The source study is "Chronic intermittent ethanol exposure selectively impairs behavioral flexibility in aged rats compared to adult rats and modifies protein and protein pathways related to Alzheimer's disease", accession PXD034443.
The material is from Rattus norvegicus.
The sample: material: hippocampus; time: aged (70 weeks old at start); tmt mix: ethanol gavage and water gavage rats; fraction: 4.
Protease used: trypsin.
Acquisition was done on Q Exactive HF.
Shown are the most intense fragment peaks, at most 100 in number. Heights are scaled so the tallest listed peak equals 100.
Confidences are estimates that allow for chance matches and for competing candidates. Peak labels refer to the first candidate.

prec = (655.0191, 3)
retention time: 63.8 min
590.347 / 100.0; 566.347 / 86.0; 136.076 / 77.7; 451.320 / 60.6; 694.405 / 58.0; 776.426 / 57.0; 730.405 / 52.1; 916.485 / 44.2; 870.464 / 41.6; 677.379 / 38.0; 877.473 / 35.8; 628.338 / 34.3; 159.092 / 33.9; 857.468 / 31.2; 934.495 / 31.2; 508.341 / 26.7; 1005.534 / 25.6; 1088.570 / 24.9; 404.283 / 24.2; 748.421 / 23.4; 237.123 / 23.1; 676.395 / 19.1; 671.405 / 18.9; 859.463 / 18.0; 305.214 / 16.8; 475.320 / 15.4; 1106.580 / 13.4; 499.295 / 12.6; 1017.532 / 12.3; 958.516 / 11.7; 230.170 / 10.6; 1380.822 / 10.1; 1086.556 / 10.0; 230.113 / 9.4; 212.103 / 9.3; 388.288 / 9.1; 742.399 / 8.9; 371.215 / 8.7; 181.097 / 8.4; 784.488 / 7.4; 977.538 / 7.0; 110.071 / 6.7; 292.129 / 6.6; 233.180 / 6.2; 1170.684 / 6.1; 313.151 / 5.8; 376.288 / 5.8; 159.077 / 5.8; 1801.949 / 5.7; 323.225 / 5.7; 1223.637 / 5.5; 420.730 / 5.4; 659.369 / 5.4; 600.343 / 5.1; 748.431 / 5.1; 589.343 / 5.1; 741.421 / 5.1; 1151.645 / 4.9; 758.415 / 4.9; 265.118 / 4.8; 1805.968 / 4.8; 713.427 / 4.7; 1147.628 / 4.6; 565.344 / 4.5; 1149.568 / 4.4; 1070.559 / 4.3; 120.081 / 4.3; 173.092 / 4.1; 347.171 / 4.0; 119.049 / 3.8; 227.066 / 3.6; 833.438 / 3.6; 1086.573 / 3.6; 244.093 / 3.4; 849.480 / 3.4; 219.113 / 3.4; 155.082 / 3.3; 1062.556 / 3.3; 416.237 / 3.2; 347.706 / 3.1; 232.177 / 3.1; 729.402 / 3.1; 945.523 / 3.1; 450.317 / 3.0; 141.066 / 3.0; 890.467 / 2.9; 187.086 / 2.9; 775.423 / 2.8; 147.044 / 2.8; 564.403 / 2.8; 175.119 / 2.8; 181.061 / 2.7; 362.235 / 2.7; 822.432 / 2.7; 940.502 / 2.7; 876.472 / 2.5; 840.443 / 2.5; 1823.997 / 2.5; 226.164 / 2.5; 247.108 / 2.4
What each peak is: 451.32 [y1 +K[+304.2071]], 226.16 [y1^2], 566.35 [y2 +D], 694.41 [y3 +Q], 347.71 [y3^2], 857.47 [y4 +Y], 958.52 [y5 +T], 1086.57 [y7 +GA], 404.28 [b1 +[+304.2071]-V], 475.32 [b2 +A], 590.35 [b3 +D], 776.43 [b4 +W], 877.47 [b5 +T], 934.50 [b6 +G], 1005.53 [b7 +A], 1106.58 [b8 +T], 676.40 [y3-H2O], 677.38 [y3-NH3], 840.44 [y4-NH3], 940.50 [y5-H2O], 758.42 [b4-H2O], 859.46 [b5-H2O], 916.49 [b6-H2O], 1088.57 [b8-H2O], 376.29 [a1], 748.43 [a4], 849.48 [a5], 977.54 [a7], 141.07 [TG-H2O internal], 155.08 [AT-H2O internal], 159.08 [TG internal], 173.09 [AT internal], 212.10 [TGA-H2O internal], 230.11 [TGA internal], 237.12 [TY-CO internal], 244.09 [QD internal], 247.11 [TY-H2O internal], 265.12 [TY internal], 292.13 [YQ internal], 136.08 [Y immonium], 159.09 [W immonium], 305.21 [tag ion]
Sequence: [+304.2071]-VADWTGATYQDK[+304.2071] (confidence 99%)
Mods: a TMTpro tag on the N-terminus and a TMTpro tag on K12
Explained intensity: 67%
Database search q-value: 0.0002
Observed mass: 1962.035 Da
Stretches of unproven order: none